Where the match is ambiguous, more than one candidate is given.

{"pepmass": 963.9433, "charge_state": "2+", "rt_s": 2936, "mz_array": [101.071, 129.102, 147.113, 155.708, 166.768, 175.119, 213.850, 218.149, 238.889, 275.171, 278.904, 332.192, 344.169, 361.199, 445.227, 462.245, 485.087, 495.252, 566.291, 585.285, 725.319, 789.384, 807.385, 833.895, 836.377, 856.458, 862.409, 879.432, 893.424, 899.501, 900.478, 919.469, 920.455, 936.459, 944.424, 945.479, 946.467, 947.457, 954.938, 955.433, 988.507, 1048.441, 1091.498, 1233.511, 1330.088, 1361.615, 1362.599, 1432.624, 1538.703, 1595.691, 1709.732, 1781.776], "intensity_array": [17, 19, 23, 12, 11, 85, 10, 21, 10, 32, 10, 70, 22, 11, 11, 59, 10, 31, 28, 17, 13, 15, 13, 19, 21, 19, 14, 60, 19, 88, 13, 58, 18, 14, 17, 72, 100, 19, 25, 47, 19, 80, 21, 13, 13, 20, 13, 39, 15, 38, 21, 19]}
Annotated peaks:
mz,ion
101.071,imm Q
129.102,y1-H2O
147.113,y1
218.149,y2
275.171,y3
332.192,y4
361.199,internal GFR
495.252,y5
566.291,y6
833.895,y16++
836.377,b7
862.409,y9-NH3
879.432,y9
954.938,p-H2O++
955.433,p-NH3++
1048.441,b9
1091.498,y11
1233.511,b11
1432.624,b13
1595.691,b14
1709.732,b16
Top hit: MEQSGFRPDQGQAYGGAK
Confidence in the match: 99%
Mods: none
Calculated monoisotopic mass: 1925.8690 Da
Precursor mass error: +1.6 ppm
Explained intensity: 44%
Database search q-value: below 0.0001
Species: Rhizobium johnstonii

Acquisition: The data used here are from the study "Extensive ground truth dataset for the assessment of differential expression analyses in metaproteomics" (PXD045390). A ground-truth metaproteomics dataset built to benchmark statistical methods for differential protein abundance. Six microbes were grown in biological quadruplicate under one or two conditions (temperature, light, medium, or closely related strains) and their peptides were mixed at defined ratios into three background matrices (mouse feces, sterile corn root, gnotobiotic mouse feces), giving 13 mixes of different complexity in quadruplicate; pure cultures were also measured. The proteins underwent trypsin digestion. Fragmentation: HCD; instrument: Orbitrap Exploris 480.